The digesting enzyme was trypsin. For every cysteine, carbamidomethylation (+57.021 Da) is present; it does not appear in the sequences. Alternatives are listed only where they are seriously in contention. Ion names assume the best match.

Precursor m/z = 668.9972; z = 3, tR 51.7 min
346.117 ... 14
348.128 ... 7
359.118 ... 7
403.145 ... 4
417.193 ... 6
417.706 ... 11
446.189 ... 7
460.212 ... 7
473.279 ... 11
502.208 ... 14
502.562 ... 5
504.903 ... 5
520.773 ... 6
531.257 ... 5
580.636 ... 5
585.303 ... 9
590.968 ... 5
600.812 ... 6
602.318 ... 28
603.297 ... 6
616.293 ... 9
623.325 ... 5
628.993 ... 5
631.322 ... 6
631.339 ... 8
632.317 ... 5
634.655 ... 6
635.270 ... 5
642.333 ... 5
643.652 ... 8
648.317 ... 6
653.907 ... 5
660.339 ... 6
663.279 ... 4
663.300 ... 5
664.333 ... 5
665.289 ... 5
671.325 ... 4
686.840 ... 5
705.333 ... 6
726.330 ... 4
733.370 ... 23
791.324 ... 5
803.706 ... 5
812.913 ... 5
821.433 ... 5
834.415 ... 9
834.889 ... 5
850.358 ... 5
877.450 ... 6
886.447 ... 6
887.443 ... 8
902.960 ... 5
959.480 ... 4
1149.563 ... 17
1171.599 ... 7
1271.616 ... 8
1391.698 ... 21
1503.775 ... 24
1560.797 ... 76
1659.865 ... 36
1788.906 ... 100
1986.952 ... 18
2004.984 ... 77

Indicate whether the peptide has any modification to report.
No, there is none to report.

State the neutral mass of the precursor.
It is 2003.970 Da, since (m/z − 1.00728) × 3 gives that value.

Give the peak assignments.
- 473.28: y4
- 602.32: y5 +E
- 733.37: y6 +M
- 834.42: y7 +T
- 417.71: y7^2
- 631.34: y11^2
- 1503.78: y13 +LE
- 1560.80: y14 +G
- 1659.87: y15 +V
- 1788.91: y16 +E
- 959.48: y17^2 +E
- 346.12: b3 +SEE
- 502.21: b5 +VG
- 1171.60: b11
- 887.44: b16^2
- 585.30: y5-17
- 686.84: y12-18^2
- 821.43: y15-18^2
- 886.45: y16-17^2
- 726.33: b7-18
- 2004.98: precursor

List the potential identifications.
SEEVGLELKDATMEQLGR
Match confidence: confident
Other contenders: none found